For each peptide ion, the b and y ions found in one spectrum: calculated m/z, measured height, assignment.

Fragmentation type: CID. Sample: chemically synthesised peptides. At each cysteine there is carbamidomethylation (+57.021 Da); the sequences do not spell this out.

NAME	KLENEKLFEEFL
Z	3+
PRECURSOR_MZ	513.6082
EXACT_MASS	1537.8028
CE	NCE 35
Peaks
> 279.170 40 <y(2)>
> 501.785 40 <b(8)++>
> 537.255 10 <y(4)>
> 566.306 30 <b(9)++>
> 614.314 10 <b(5)>
> 630.827 170 <b(10)++>
> 704.361 1000 <b(11)++>
//

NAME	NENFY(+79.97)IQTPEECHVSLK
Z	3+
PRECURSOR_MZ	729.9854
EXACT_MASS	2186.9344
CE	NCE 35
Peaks
> 244.093 60 <b(2)>
> 260.197 10 <y(2)>
> 347.229 30 <y(3)>
> 358.136 120 <b(3)>
> 372.197 10 <y(6)++>
> 446.297 10 <y(4)>
> 505.204 70 <b(4)>
> 549.766 290 <y(9)++>
> 583.356 20 <y(5)>
> 600.290 140 <y(10)++>
> 664.319 60 <y(11)++>
> 720.861 330 <y(12)++>
> 743.387 10 <y(6)>
> 748.234 50 <b(5)>
> 842.376 440 <y(13)++>
> 861.318 30 <b(6)>
> 871.829 20 <b(13)++>
> 872.429 20 <y(7)>
> 915.910 480 <y(14)++>
> 921.364 20 <b(14)++>
> 964.880 50 <b(15)++>
> 972.932 1000 <y(15)++>
> 989.376 30 <b(7)>
> 1001.472 20 <y(8)>
> 1021.422 10 <b(16)++>
> 1037.453 20 <y(16)++>
> 1090.424 40 <b(8)>
> 1098.525 120 <y(9)>
> 1199.573 40 <y(10)>
//

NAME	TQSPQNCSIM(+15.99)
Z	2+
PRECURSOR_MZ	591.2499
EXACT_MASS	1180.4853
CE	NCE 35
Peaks
> 166.053 20 <y(1)>
> 279.137 80 <y(2)>
> 317.146 220 <b(3)>
> 366.169 200 <y(3)>
> 414.198 50 <b(4)>
> 526.200 440 <y(4)>
> 542.257 480 <b(5)>
> 640.243 450 <y(5)>
> 656.300 440 <b(6)>
> 768.302 30 <y(6)>
> 816.331 240 <b(7)>
> 865.354 1000 <y(7)>
> 903.362 60 <b(8)>
> 1016.447 460 <b(9)>
//